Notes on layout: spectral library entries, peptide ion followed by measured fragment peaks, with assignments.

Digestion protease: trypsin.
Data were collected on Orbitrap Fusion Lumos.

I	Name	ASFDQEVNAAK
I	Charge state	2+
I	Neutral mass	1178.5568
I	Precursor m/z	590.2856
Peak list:
110.071 <3>
120.080 <13> = immonium F
129.102 <7> = y1-H2O
131.082 <2> = a2
136.076 <2>
143.081 <1>
147.112 <5> = y1
157.133 <1>
158.092 <1>
159.076 <2> = b2
171.077 <1>
175.118 <6>
193.097 <1>
195.075 <1>
196.144 <1>
196.459 <1>
197.129 <1>
201.122 <3> = y2-NH3
207.113 <3>
216.134 <3>
218.149 <2> = y2
234.145 <12>
235.108 <1>
240.361 <1>
242.746 <1>
244.107 <16>
244.166 <2>
254.125 <5>
259.165 <3>
263.102 <1>
271.150 <3>
286.140 <1>
288.140 <2>
288.203 <28>
300.118 <2>
315.765 <2>
347.230 <8>
357.192 <5>
373.134 <2>
386.202 <2> = y4-NH3
403.231 <4> = y4
414.489 <2>
444.216 <2>
455.178 <1>
455.257 <3>
485.852 <2>
502.297 <3> = y5
541.740 <3>
572.317 <2>
581.816 <2>
622.314 <3>
631.339 <5> = y6
736.324 <2>
742.376 <4> = y7-NH3
759.403 <4> = y7
762.387 <2>
874.419 <10> = y8
875.437 <4>
892.460 <43>
909.511 <16>
937.429 <4>
1021.497 <3> = y9
1179.644 <100>
END
Est. probability: 99%

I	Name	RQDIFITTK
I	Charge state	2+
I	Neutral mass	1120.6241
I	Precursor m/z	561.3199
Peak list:
110.070 <3>
120.080 <6> = immonium F
129.066 <2>
129.102 <20> = y1-H2O
130.086 <12> = y1-NH3
136.076 <26>
147.112 <24> = y1
167.082 <2>
169.134 <6>
171.113 <5>
175.119 <4>
185.092 <2>
187.144 <3>
195.076 <5>
197.128 <4>
199.107 <5>
199.180 <9>
200.139 <3>
201.123 <2>
212.103 <3>
213.087 <4>
215.140 <2>
218.150 <18>
223.155 <4>
230.150 <4> = y2-H2O
240.098 <6>
241.081 <4>
244.165 <8>
248.160 <17> = y2
258.108 <7>
265.118 <3>
293.113 <5>
298.176 <2>
331.235 <8>
345.159 <3>
349.208 <12> = y3
350.013 <2>
353.183 <2>
371.193 <3>
400.194 <9> = b3
403.160 <3>
404.145 <3>
405.209 <2>
421.171 <8>
427.229 <2>
437.742 <2> = b7 2+
444.317 <7>
459.218 <6>
462.292 <2> = y4
478.245 <2>
513.278 <12> = b4
532.204 <4>
533.193 <3>
534.253 <7>
539.303 <2>
555.350 <4>
572.375 <9>
607.285 <3>
632.352 <3> = a5
643.321 <2> = b5-NH3
660.258 <10>
660.346 <36> = b5
665.291 <4>
683.406 <6>
701.415 <14>
736.329 <2>
745.431 <16> = a6
759.361 <18>
773.332 <6>
773.430 <19> = b6
774.325 <3>
775.344 <2>
780.318 <6>
823.358 <24>
830.456 <11>
846.479 <10> = a7
856.464 <16> = b7-H2O
858.429 <11>
864.480 <15>
871.497 <8>
874.474 <17> = b7
886.426 <4>
887.444 <3>
892.452 <2>
895.346 <25>
907.421 <3>
922.425 <8>
930.506 <3>
931.502 <4>
932.493 <2>
947.519 <8> = y8-H2O
957.497 <5>
958.483 <2>
975.515 <8>
993.532 <6>
1008.428 <7>
1019.481 <7>
1085.592 <9>
1103.579 <41>
1121.629 <100> = p
END
Est. probability: 99%

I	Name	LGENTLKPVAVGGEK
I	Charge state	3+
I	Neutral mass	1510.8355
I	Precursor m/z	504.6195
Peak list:
129.099 <28>
130.086 <5> = y1-NH3
136.076 <11>
143.118 <5> = a2
147.112 <15> = y1
148.301 <2>
148.419 <6>
148.458 <3>
149.045 <3>
156.077 <3>
157.097 <3>
159.077 <4>
159.113 <4>
159.654 <2>
167.055 <17>
169.134 <5>
171.112 <7> = b2
173.129 <3>
175.119 <8>
178.248 <4>
185.165 <4>
186.086 <2>
187.071 <6>
197.129 <3>
199.071 <3>
201.124 <5>
215.139 <3>
216.097 <7>
226.118 <3>
241.092 <4>
242.185 <4>
247.107 <16>
253.656 <3>
258.145 <5> = y2-H2O
260.197 <4>
268.164 <3> = PVA internal
286.142 <4>
288.204 <6>
290.150 <3>
299.062 <29>
301.112 <5> = GEN internal
310.177 <3>
312.156 <3>
318.143 <5>
327.127 <5> = ENT-H2O internal
337.096 <5>
345.140 <3> = ENT internal
346.976 <12>
361.027 <9>
369.175 <6>
384.151 <6>
390.197 <18> = y4
400.983 <6>
402.163 <6> = GENT internal
415.035 <4>
417.034 <19>
418.994 <31>
436.200 <3>
442.760 <6> = y9 2+
445.955 <3>
470.222 <7>
487.246 <5>
489.269 <13> = y5
496.766 <6>
497.230 <6> = b5-H2O
532.746 <4>
560.301 <15> = y6
564.747 <4>
565.293 <4>
590.217 <4>
601.110 <31>
628.336 <4> = b6
659.371 <4> = y7
691.378 <7>
692.407 <6>
732.306 <4>
756.421 <100> = b7
763.443 <19>
773.427 <4>
778.360 <6>
864.360 <9>
884.517 <29> = y9
963.415 <5>
986.559 <5>
997.613 <5> = y10
1007.528 <13>
1398.752 <83> = y14
1493.515 <6>
END
Est. probability: 99%

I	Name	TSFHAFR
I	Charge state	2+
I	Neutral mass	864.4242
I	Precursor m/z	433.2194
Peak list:
98.984 <2>
101.071 <3>
102.055 <7>
104.053 <5>
110.071 <18> = immonium H
112.087 <4> = immonium R-NH3
115.086 <3>
116.071 <5>
120.081 <37> = immonium F
129.066 <8>
129.102 <9>
130.086 <4>
136.076 <17>
143.081 <5>
143.118 <6>
147.113 <8>
154.050 <4>
155.118 <3>
157.134 <3>
158.092 <14> = y1-NH3
161.092 <12> = a2
171.077 <3> = b2-H2O
175.087 <5>
175.119 <37> = y1
183.113 <4>
183.149 <2>
187.071 <4>
189.087 <7> = b2
197.129 <3>
200.139 <17>
207.113 <12>
209.103 <6> = HA internal
233.129 <2>
234.144 <6>
244.093 <2>
249.123 <2>
257.139 <3> = FH-CO internal
258.108 <5>
261.971 <3>
268.108 <2>
272.134 <2>
285.135 <8> = FH internal
288.203 <4>
305.161 <3> = y2-NH3
310.177 <2>
311.146 <4>
319.160 <3>
321.662 <2>
322.187 <8> = y2
329.183 <2>
343.171 <2>
347.167 <12>
347.227 <2>
354.156 <2> = SFH-H2O internal
356.171 <5> = FHA internal
358.183 <2>
360.197 <2>
363.023 <2>
372.167 <2> = SFH internal
373.172 <7>
376.196 <2> = y3-NH3
387.167 <3>
393.224 <36> = y3
404.187 <2>
407.229 <5>
415.211 <1>
416.191 <5>
417.245 <3>
424.214 <1> = p-H2O 2+
429.271 <3>
443.203 <2> = SFHA internal
444.183 <2>
444.281 <6>
445.166 <3>
461.212 <13>
462.192 <18>
473.280 <6>
513.257 <4> = y4-NH3
530.282 <100> = y4
551.255 <4>
569.312 <1>
588.337 <2>
602.323 <13>
604.310 <4>
608.275 <3>
609.261 <16>
620.284 <2>
628.344 <4>
631.373 <8>
638.287 <29>
660.327 <1> = y5-NH3
677.352 <42> = y5
703.377 <2>
727.378 <3>
733.359 <8>
738.298 <2>
745.371 <3>
761.357 <5>
764.381 <22> = y6
795.328 <5>
END
Est. probability: 99%

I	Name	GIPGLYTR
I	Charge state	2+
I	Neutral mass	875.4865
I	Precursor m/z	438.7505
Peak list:
110.071 <2>
120.081 <8>
127.086 <3> = PG-CO internal
129.102 <3>
136.076 <13> = immonium Y
143.118 <23> = a2
147.113 <2>
155.081 <12> = PG internal
158.092 <2> = y1-NH3
171.113 <3> = b2
175.119 <10> = y1
201.124 <1>
223.108 <1>
235.108 <7>
259.140 <3> = y2-NH3
268.166 <6> = b3
276.167 <5> = y2
288.203 <4>
290.114 <2>
397.748 <2>
401.287 <2>
403.234 <2>
405.207 <2>
417.245 <3>
421.213 <2>
422.204 <3> = y3-NH3
431.230 <1> = PGLY internal
530.328 <2>
542.266 <3>
552.314 <20> = y4
592.307 <2> = y5-NH3
601.402 <3>
609.334 <96> = y5
643.318 <3>
644.319 <6>
688.381 <1> = y6-H2O
689.366 <3> = y6-NH3
706.387 <100> = y6
742.384 <2>
END
Est. probability: 99%